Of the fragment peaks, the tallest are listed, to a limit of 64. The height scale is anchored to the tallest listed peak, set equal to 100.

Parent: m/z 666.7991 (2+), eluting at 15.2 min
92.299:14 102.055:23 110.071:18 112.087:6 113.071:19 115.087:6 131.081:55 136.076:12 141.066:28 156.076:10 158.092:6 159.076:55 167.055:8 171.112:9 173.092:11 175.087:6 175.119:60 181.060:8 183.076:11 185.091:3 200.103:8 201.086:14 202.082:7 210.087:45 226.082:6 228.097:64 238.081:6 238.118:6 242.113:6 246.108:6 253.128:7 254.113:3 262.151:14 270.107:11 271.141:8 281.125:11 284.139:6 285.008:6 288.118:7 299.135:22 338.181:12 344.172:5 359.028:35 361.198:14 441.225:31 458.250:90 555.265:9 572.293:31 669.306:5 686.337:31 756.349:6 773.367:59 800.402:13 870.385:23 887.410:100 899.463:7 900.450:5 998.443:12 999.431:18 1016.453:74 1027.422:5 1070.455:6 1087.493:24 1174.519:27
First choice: GTSAENSNNPWR
Est. probability: 99%
Molecular formula: C54H81N19O21
Intensity explained: 75%
Backbone bonds with an ion: 10 of 11
Observed mass: 1331.584 Da
Peak assignments:
- y7, 887.410
- y3, 458.250
- y8, 1016.453
- b3-H2O, 228.097
- y1, 175.119
- y6, 773.367
- a2, 131.081
- b2, 159.076
- y3-NH3, 441.225
- y4, 572.293
- y5, 686.337
- b2-H2O, 141.066
- y10, 1174.519
- y9, 1087.493
- imm(E), 102.055
- y7-NH3, 870.385
- b4-H2O, 299.135
- y8-NH3, 999.431
- y2, 361.198
- int AE, 201.086
- y8-H2O, 998.443
- int SAE-H2O, 270.107
- int AE-CO, 173.092
- int AE-H2O, 183.076
- y4-NH3, 555.265
- int SAE, 288.118
- int NS, 202.082
- b3, 246.108
- y9-NH3, 1070.455
- imm(R-NH3), 112.087
- y1-NH3, 158.092
- int PW, 284.139
- y2-NH3, 344.172
- y5-NH3, 669.306

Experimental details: Peptides were produced with trypsin as the protease. Ions fragmented via HCD.